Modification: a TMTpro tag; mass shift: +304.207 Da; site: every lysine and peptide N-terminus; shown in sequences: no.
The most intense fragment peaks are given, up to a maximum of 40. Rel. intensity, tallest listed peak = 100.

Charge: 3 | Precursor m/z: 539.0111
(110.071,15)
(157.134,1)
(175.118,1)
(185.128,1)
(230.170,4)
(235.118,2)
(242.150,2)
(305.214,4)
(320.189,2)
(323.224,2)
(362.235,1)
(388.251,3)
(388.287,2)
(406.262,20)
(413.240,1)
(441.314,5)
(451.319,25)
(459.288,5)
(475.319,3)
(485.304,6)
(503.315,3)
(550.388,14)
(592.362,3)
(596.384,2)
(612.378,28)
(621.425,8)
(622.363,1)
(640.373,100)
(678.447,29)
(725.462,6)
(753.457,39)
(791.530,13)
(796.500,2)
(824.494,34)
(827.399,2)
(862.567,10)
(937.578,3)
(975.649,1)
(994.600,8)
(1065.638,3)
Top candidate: TPHLALGAVK
Confidence: 0.99
Chemical formula: C62[13C]14H129N15[15N]4O18
Precursor mass error: +0.0 ppm
Explained intensity: 92%
Bond coverage: 9 of 9
Protein match: Integrin alpha-9 (Itga9, B8JK39)
Position in protein: 645-654
Species: Mus musculus
Precursor neutral mass: 1614.011 Da
Residues whose order the peaks leave open: none
Fragment annotation: 110.071: H immonium | 157.134: internal LA-28 | 185.128: internal LA | 235.118: internal PH | 242.150: internal ALG | 305.214: intact tag | 406.262: b1 | 451.319: y1 | 475.319: a2 | 485.304: b2-18 | 503.315: b2 | 550.388: y2 | 612.378: a3 | 621.425: y3 | 622.363: b3-18 | 640.373: b3 | 678.447: y4 | 725.462: a4 | 753.457: b4 | 791.530: y5 | 796.500: a5 | 824.494: b5 | 862.567: y6 | 937.578: b6 | 975.649: y7 | 994.600: b7 | 1065.638: b8

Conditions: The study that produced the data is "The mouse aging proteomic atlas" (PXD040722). Origin (species): Mus musculus. The peptides result from digestion with trypsin. Spectra from Orbitrap Fusion Lumos.